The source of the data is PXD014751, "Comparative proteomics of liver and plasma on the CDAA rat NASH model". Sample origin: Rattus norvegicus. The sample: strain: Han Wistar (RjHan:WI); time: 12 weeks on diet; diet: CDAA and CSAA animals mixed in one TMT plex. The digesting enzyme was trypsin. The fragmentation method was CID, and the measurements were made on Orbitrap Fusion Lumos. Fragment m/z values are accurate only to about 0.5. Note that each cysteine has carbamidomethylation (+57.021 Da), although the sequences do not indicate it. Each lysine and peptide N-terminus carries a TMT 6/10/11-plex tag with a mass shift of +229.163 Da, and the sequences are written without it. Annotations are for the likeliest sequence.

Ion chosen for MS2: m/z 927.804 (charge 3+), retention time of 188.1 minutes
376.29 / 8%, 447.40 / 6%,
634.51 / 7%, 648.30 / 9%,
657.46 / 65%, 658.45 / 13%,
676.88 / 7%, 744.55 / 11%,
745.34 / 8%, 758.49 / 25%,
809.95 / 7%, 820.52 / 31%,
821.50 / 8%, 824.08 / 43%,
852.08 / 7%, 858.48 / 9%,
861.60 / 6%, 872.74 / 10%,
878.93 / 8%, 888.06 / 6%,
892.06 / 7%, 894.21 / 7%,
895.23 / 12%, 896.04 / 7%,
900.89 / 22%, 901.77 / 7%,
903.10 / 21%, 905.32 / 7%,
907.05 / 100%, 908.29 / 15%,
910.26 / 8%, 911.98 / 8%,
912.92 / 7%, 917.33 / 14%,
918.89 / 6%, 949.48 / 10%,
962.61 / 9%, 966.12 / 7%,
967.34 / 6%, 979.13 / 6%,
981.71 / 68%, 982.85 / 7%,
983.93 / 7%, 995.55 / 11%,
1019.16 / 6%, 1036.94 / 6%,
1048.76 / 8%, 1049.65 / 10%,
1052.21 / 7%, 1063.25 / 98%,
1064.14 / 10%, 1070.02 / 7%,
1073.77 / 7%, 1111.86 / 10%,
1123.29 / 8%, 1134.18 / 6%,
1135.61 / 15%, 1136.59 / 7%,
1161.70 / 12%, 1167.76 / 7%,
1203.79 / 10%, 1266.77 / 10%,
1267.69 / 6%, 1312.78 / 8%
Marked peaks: {"y1+": 376.29, "y2+": 447.40, "y4+": 657.46, "y5+": 820.52, "y6+": 949.48, "y7+": 1135.61, "y8+": 1266.77, "y13++": 894.21, "y14++": 962.61, "y15++": 1019.16, "b5+": 858.48, "b6+": 995.55, "b9++": 648.30, "b10++": 676.88, "b11++": 758.49, "b12++": 824.08, "b13++": 917.33, "b14++": 981.71, "b15++": 1063.25, "b16++": 1111.86, "b18++ or y18-H2O++": 1203.79, "y4+ M+1": 658.45, "y5+ M+1": 821.50, "y7+ M+1": 1136.59, "y8+ M+1": 1267.69}
Sequences that fit:
1) QCVQLHGGWGYMWEYPIAK: 99%
Modified residues: only the fixed ones
Molecular formula: C124[13C]8H191N29[15N]2O31S2
Calculated mass: 2780.3973 Da
Intensity explained: 54%
Bonds covered: 13 of 18
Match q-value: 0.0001
From protein: Long-chain specific acyl-CoA dehydrogenase, mitochondrial (Acadl, P15650)
Species: Rattus norvegicus
Neutral mass: 2780.390 Da
Stretches of unproven order: Q1-Q4, G7-W9